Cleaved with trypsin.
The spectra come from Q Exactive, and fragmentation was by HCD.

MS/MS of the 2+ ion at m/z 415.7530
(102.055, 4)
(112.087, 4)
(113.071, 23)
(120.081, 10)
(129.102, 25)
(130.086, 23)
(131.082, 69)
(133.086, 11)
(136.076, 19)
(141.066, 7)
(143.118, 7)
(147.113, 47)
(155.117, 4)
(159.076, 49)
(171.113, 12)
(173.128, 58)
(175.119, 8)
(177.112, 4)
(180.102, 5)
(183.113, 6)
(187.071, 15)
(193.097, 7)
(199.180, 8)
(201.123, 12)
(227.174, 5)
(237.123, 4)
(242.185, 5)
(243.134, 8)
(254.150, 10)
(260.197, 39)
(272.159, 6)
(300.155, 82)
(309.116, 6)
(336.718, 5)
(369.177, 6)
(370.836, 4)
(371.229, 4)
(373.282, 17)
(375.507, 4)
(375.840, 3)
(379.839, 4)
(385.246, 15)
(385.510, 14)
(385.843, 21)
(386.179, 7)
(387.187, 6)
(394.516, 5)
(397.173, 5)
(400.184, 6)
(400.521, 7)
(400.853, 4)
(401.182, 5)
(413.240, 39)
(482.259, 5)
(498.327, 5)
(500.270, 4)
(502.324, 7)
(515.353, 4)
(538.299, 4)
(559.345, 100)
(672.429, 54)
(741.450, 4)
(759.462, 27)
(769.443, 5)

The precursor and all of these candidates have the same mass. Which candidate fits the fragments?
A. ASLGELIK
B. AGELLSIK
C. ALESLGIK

Best fit: A

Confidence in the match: almost certain
Fragment matches: [(102.055, "E immonium"), (129.102, "y1-H2O"), (130.086, "y1-NH3"), (131.082, "a2"), (141.066, "b2-H2O"), (143.118, "int. LG-CO"), (147.113, "y1"), (159.076, "b2"), (171.113, "int. LG"), (173.128, "int. SL-CO"), (183.113, "int. SL-H2O"), (187.071, "int. GE"), (199.180, "int. LI-CO"), (201.123, "int. SL"), (227.174, "int. LI"), (242.185, "y2-H2O"), (243.134, "int. EL"), (254.150, "b3-H2O"), (260.197, "y2"), (272.159, "b3"), (300.155, "int. LGE"), (336.718, "y6++"), (371.229, "y7-H2O++"), (373.282, "y3"), (387.187, "int. SLGE"), (413.240, "int. LGEL"), (502.324, "y4"), (559.345, "y5"), (672.429, "y6"), (741.450, "y7-H2O"), (759.462, "y7")]